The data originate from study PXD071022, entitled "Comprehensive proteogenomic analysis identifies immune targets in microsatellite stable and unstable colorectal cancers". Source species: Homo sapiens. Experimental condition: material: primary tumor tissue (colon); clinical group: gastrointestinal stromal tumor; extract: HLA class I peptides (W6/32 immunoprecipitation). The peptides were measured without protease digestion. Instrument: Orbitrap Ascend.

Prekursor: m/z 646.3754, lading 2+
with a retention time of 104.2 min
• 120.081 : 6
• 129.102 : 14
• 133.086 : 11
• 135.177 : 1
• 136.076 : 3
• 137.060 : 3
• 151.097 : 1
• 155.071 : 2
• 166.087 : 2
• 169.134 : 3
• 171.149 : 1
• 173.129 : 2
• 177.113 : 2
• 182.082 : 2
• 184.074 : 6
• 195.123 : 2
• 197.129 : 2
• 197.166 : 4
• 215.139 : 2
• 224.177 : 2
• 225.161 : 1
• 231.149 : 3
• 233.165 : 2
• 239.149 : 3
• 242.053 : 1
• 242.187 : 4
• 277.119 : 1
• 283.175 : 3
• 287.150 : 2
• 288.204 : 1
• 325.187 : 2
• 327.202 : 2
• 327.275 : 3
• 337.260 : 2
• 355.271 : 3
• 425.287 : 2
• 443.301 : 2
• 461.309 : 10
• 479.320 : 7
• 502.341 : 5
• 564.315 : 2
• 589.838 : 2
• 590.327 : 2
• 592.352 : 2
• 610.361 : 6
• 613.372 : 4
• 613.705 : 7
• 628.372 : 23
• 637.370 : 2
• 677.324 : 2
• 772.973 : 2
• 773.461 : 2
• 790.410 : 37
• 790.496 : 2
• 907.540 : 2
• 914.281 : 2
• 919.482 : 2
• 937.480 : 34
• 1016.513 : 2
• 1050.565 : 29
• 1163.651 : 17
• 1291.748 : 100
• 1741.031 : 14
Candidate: KLIFPEFERL, probability 99%
Elemental formula: C63H98N14O15; Error: +2.0 ppm; Bonds covered: 6 of 9; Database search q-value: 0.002; Measured neutral mass: 1290.736 Da; Stretches of unproven order: P5-E6, F7-E8, R9-L10
Identified fragments: 288.204 y2, 564.315 y4, 790.410 y6, 937.480 y7, 1050.565 y8, 1163.651 y9, 242.187 b2, 355.271 b3, 502.341 b4, 224.177 b2-H2O, 225.161 b2-NH3, 337.260 b3-H2O, 327.275 a3, 637.370 parent-H2O++, 1291.748 parent, 120.081 immonium F